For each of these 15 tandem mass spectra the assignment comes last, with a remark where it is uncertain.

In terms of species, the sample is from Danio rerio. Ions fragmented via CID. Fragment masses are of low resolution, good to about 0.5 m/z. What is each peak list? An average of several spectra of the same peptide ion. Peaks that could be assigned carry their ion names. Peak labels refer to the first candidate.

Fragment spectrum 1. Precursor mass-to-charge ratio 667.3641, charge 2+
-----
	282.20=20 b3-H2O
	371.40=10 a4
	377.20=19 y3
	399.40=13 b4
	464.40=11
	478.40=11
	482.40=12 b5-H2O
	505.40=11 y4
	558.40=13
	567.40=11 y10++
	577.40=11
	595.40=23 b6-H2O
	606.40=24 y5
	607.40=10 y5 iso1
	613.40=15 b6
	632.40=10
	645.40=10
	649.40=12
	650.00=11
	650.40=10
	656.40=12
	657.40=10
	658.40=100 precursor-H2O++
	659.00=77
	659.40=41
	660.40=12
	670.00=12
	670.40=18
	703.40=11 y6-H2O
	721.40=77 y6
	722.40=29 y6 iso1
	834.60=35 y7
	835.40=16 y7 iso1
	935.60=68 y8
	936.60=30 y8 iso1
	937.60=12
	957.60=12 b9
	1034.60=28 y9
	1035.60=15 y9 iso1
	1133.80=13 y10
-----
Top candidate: VTVVTLDTQTEK
How sure: confident
Chemical formula: C57H100N14O22
Calculated mass: 1332.7137 Da

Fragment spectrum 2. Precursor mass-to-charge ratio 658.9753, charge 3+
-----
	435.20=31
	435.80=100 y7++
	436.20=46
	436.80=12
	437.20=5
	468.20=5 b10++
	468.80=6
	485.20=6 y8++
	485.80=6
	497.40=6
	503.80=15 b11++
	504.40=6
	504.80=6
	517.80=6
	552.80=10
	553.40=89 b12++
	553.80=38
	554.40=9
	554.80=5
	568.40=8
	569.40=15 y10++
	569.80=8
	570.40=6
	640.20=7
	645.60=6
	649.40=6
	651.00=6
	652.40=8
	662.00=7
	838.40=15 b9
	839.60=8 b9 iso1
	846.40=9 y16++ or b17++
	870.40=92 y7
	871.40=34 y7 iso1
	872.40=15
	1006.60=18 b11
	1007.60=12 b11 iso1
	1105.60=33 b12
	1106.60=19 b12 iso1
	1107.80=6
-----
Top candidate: VALPADEAAPAVPDEPM[+15.9949]EH
How sure: probable
Chemical formula: C85H131N21O31S
Calculated mass: 1973.9041 Da

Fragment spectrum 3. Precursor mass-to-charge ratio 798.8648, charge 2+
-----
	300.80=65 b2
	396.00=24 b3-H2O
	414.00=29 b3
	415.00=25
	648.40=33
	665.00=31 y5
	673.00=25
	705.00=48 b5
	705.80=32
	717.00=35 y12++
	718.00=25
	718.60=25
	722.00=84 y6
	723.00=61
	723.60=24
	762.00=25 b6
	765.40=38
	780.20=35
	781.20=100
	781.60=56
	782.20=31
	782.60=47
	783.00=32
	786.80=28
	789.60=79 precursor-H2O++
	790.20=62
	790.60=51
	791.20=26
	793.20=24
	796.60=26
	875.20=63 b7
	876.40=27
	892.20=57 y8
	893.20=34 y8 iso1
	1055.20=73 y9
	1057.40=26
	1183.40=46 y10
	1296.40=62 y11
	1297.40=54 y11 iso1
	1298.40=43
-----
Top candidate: YHLQYGIGTC[+57.0215]NDR
How sure: confident
Chemical formula: C68H101N21O22S
Calculated mass: 1595.7151 Da

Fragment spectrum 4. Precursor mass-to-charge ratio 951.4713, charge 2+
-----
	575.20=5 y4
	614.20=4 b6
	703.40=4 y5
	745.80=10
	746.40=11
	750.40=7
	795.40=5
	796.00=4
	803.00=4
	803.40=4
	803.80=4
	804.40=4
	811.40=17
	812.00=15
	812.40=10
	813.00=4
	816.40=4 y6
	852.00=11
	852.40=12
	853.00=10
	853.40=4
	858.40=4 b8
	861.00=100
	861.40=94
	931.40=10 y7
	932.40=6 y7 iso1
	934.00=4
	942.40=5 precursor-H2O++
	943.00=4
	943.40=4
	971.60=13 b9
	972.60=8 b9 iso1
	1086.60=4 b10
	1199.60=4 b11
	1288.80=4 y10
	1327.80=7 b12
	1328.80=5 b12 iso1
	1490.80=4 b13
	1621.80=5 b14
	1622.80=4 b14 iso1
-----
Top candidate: VTAINDPFIDLQYMVY
How sure: probable
Chemical formula: C89H132N18O26S
Calculated mass: 1900.9281 Da

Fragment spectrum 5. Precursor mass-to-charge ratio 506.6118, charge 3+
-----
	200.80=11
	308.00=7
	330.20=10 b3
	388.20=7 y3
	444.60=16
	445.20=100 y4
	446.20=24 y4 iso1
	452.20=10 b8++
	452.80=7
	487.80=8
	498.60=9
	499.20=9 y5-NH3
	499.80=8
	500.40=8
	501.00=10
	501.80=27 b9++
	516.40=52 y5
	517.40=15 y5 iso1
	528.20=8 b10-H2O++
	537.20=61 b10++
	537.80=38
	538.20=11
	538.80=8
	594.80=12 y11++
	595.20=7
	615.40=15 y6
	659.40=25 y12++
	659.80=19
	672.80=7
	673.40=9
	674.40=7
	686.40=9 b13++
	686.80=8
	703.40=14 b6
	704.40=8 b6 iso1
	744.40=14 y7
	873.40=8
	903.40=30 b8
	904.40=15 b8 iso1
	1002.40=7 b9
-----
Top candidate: SLEPIYAEVAGQLK
How sure: confident
Chemical formula: C69H112N16O22
Calculated mass: 1516.8137 Da

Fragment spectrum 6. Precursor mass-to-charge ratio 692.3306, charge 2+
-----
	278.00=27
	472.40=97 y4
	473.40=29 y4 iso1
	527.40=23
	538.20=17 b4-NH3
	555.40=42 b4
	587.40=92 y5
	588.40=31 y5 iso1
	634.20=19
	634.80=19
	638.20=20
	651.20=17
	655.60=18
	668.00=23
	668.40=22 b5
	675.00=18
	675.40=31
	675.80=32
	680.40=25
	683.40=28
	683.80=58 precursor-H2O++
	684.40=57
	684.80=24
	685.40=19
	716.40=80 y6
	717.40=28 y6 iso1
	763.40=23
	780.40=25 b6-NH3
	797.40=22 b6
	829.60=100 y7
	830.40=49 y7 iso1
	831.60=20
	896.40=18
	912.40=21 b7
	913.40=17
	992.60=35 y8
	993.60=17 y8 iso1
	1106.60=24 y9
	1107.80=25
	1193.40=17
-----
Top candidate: YNNYLEDPLSR
How sure: confident
Chemical formula: C61H90N16O21
Calculated mass: 1382.6466 Da

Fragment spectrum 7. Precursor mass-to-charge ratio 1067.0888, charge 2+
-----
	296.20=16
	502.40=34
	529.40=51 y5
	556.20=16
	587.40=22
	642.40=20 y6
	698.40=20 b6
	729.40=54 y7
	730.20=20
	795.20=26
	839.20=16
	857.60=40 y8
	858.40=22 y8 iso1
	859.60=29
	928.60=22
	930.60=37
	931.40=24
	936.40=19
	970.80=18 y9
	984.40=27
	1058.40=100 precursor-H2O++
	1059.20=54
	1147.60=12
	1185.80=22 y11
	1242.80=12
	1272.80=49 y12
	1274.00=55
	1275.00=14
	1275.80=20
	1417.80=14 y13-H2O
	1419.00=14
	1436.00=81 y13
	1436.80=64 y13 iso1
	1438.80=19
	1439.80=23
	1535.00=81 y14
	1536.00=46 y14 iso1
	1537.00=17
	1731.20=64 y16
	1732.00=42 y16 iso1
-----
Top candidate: Q[-17.0265]YKPVVYSNTIQSLAAIVR
How sure: confident
Chemical formula: C98H157N25O28
Calculated mass: 2132.1630 Da

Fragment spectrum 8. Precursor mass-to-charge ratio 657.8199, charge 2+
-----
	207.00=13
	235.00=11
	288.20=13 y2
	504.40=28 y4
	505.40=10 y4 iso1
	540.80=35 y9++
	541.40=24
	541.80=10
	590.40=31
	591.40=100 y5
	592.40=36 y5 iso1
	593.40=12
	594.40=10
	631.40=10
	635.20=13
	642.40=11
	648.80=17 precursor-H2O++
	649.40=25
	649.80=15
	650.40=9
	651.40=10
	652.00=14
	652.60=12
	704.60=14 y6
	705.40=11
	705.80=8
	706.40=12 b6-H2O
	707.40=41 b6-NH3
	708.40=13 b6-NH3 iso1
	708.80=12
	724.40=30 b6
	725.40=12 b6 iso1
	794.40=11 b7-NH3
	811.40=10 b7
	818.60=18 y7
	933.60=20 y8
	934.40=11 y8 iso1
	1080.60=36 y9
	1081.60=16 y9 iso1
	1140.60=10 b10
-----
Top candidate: SFFDNISSELR
How sure: confident
Chemical formula: C58H87N15O20
Calculated mass: 1313.6252 Da

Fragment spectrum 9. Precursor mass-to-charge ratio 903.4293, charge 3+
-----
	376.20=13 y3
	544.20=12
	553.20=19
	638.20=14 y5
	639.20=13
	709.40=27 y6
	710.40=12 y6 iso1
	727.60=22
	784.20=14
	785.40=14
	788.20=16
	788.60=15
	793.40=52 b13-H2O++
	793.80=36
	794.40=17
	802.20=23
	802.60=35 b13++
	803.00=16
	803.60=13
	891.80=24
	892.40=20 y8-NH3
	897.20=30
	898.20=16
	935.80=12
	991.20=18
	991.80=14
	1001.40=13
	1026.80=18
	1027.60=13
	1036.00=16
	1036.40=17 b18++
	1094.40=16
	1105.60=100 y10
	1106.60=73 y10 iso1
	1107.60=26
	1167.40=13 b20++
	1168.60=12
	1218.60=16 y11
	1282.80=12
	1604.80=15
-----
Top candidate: SHYLMTYTEFGC[+57.0215]IPVSIADFTQK
How sure: possible

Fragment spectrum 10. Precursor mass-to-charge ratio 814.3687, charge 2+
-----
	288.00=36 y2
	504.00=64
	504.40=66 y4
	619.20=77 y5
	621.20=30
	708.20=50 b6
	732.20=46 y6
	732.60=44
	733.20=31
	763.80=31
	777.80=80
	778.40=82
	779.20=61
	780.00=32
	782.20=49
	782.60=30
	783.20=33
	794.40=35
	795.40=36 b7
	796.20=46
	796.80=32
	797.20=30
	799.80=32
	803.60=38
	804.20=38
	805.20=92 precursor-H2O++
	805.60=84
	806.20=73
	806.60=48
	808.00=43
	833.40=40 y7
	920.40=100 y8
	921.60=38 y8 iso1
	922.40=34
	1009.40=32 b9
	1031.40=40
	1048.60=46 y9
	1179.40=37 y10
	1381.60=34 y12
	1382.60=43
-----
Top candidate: VM[+15.9949]DSMQSTLDSEIR
How sure: probable
Chemical formula: C64H110N18O27S2
Calculated mass: 1626.7229 Da

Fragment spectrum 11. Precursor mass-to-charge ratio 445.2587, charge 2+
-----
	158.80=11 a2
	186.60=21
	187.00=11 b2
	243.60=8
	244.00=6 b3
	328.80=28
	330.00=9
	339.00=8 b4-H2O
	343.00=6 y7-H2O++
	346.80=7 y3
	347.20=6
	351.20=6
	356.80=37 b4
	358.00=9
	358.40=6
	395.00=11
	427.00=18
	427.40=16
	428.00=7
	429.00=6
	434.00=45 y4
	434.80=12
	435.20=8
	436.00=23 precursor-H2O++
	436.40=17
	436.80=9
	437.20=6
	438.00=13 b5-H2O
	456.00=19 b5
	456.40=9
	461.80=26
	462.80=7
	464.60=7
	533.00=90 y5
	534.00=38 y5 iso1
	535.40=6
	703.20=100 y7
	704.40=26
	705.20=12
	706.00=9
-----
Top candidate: SVGIVSTAR
How sure: confident
Chemical formula: C37H68N12O13
Calculated mass: 888.5029 Da

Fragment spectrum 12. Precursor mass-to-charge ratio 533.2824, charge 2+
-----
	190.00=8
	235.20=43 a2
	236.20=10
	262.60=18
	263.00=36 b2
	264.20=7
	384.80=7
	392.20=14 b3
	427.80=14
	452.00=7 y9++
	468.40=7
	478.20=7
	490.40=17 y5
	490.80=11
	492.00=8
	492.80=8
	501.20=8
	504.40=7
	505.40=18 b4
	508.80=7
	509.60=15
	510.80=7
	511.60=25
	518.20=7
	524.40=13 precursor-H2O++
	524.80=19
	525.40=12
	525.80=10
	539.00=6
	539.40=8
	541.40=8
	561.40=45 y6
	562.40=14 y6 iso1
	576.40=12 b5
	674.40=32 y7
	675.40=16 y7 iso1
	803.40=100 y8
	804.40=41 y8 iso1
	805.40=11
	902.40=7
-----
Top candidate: YVELANSAAK
How sure: confident
Chemical formula: C47H76N12O16
Calculated mass: 1064.5502 Da

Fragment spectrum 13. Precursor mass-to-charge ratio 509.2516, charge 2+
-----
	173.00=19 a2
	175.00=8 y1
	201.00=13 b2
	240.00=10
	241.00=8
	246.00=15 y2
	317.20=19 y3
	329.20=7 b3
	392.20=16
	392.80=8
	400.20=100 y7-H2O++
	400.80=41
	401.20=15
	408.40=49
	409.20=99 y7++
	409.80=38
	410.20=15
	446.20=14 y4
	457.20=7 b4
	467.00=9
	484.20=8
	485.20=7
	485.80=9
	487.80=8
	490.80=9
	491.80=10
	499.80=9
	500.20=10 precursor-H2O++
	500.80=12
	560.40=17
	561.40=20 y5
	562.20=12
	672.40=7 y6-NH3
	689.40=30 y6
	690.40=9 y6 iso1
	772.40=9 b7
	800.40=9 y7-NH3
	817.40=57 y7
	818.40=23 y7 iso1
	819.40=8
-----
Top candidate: TVQQDEAAR
How sure: confident
Chemical formula: C40H68N14O17
Calculated mass: 1016.4887 Da

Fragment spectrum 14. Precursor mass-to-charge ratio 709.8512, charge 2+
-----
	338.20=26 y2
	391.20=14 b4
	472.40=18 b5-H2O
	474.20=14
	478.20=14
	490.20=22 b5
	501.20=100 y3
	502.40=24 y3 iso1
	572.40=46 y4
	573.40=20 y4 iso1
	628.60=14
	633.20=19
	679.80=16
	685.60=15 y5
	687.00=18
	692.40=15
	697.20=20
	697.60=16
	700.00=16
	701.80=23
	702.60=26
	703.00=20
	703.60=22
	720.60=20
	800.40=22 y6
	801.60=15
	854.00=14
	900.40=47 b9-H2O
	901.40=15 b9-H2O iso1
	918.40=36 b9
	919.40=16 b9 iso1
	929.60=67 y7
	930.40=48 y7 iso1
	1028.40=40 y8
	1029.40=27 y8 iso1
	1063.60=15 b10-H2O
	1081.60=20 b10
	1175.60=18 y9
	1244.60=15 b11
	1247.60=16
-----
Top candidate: TAAFVEDLAYYR
How sure: confident
Chemical formula: C66H95N15O20
Calculated mass: 1417.6878 Da

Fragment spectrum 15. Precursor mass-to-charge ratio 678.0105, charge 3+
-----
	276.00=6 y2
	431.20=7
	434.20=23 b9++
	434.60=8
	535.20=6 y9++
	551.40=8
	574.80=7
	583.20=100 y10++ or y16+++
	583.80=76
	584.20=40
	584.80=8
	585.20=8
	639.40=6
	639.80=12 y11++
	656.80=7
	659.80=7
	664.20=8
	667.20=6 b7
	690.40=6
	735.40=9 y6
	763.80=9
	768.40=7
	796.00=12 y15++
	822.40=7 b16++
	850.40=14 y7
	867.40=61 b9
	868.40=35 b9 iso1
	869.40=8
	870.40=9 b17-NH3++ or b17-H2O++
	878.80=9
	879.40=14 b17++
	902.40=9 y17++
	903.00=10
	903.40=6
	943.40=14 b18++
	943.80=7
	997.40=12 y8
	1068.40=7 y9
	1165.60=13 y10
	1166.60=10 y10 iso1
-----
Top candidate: VEGRPGASLPAM[+15.9949]DFQALEK
How sure: confident
Chemical formula: C88H142N24O29S
Calculated mass: 2031.0095 Da